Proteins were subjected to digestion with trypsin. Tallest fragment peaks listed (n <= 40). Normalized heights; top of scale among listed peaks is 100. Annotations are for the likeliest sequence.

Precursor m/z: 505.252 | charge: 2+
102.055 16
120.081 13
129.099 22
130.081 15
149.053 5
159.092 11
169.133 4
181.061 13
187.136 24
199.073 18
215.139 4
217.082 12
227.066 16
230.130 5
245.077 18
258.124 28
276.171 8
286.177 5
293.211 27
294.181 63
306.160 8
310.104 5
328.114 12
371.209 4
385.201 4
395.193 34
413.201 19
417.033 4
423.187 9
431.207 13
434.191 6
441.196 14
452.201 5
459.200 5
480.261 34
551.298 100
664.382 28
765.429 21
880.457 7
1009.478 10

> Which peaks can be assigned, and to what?
y(2) +FK 294.181
y(3) +W 480.261
y(4) +A 551.298
y(5) +I 664.382
y(6) +T 765.429
y(7) +D 880.457
b(2) +ED 245.077
y(2)-H2O 276.171
b(2)-H2O 227.066
b(3)-H2O 328.114
b(4)-H2O 441.196
a(1) 102.055
a(2) 217.082
int TI 215.139
int AW-CO 230.130
int AW 258.124
int TIA 286.177
int IAW 371.209
imm. F 120.081
imm. W 159.092

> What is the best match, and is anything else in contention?
EDTIAWFK - very high, 99%

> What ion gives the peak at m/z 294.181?
The signal at m/z 294.181 is annotated y(2): the last 2 residues (FK), charge 1+.

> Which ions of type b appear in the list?
b2.